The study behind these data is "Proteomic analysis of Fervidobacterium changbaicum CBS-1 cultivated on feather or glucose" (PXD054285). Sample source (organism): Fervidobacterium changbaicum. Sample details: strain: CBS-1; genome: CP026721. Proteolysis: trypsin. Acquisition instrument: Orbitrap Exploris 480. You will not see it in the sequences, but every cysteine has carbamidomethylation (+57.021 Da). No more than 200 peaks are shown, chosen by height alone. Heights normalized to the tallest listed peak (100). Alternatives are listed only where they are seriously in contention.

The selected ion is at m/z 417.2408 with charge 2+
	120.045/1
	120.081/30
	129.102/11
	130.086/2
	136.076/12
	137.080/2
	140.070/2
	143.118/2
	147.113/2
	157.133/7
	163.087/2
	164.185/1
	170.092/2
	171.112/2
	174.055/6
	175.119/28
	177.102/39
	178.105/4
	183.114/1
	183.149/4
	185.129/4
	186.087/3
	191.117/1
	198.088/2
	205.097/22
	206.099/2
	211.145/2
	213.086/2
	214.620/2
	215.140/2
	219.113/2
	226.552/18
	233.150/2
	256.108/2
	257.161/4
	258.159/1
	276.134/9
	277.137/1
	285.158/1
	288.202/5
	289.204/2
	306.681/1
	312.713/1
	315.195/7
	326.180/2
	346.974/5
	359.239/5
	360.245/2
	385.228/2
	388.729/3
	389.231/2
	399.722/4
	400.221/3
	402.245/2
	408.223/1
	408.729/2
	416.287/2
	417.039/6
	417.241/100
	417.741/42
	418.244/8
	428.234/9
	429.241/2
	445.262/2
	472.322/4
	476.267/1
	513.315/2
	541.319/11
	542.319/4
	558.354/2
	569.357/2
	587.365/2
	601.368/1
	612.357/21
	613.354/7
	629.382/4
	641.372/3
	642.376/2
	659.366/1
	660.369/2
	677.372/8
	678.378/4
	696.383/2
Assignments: y(1) at 175.119, y(3) at 445.262, y(5) at 629.382, y(5)++ at 315.195, y(6)++ at 388.729, b(2) at 205.097, b(3) at 276.134, b(6) at 659.366, y(3)-NH3 at 428.234, y(4)-NH3 at 541.319, y(5)-NH3 at 612.357, y(5)-NH3++ at 306.681, a(2) at 177.102, prec-NH3++ at 408.729, prec++ at 417.241, internal AI-CO at 157.133, internal AI at 185.129, internal FA-CO at 191.117, internal FA at 219.113, immonium F at 120.081, a(2) iso1 at 178.105, b(2) iso1 at 206.099, b(3) iso1 at 277.137, y(6)++ iso1 at 389.231, prec++ iso1 at 417.741, prec++ iso2 at 418.244, y(3)-NH3 iso1 at 429.241, y(4)-NH3 iso1 at 542.319
Possible sequences:
* GFAINRR - 95%
Elemental formula: C36H60N14O9; Monoisotopic mass: 832.4668 Da; Bond coverage: 5 of 6; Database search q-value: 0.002; Protein match: Small ribosomal subunit protein uS4 (rpsD, A0ABX5QRS5); Protein positions: 108-114; Protein's organism: Fervidobacterium changbaicum; Observed mass: 832.467 Da